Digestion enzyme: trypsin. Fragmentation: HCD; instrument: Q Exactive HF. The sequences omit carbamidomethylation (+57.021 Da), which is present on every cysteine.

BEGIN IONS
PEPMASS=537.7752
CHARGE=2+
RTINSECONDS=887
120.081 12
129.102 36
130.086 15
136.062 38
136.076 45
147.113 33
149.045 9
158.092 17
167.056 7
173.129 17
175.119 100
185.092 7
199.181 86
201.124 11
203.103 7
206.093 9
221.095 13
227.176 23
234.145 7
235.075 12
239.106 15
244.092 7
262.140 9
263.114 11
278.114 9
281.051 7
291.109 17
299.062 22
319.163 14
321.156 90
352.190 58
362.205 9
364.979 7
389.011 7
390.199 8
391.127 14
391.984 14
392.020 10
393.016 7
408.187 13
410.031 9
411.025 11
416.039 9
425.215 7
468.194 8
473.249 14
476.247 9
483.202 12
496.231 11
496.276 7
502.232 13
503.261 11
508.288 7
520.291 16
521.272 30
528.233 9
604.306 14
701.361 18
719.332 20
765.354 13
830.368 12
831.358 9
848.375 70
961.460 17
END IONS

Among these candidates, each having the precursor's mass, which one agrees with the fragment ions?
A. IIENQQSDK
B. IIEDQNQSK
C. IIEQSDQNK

(B)
The number of matched b and y ions is 6 for A, 9 for B and 5 for C.

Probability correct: 0.99
Marked peaks:
147.113  y1 +K
234.145  y2 +S
362.205  y3 +Q
476.247  y4 +N
604.306  y5 +Q
719.332  y6 +D
848.375  y7 +E
961.460  y8 +I
227.176  b2 +II
129.102  y1-H2O
130.086  y1-NH3
830.368  y7-H2O
199.181  a2